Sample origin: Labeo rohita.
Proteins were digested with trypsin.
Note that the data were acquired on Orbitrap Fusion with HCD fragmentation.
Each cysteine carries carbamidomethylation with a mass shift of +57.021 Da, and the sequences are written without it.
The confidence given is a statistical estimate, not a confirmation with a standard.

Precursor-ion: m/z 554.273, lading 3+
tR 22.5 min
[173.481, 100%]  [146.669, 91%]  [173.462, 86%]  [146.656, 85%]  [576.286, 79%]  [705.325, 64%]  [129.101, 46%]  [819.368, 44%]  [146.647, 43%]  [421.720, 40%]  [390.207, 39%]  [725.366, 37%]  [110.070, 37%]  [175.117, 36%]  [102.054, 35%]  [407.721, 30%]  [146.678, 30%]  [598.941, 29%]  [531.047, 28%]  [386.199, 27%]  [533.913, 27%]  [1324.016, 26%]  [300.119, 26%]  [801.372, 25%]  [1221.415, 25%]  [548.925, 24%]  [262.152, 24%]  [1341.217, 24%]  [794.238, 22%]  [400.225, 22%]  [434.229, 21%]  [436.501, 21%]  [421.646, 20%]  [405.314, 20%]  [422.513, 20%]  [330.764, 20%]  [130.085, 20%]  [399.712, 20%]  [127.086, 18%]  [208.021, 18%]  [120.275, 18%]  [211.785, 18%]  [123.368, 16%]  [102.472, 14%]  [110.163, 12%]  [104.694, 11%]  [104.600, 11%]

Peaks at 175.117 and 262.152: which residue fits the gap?
Spacing 87.035 -> serine (S), residue mass 87.032.

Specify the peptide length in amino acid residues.
13 residues long.

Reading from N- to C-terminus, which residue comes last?
Arginine, written R.

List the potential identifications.
  RVKEEEANEWQSR [almost certain, 99%]

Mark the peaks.
imm(E) at 102.054 | y1 at 175.117 | y2 at 262.152 | b6++ at 386.199 | y3 at 390.207 | b7++ at 421.720 | y4 at 576.286 | y5 at 705.325 | y6 at 819.368

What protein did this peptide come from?
Ezrin (H4Q32_011304, A0ABQ8LWB2), residues 423 to 435.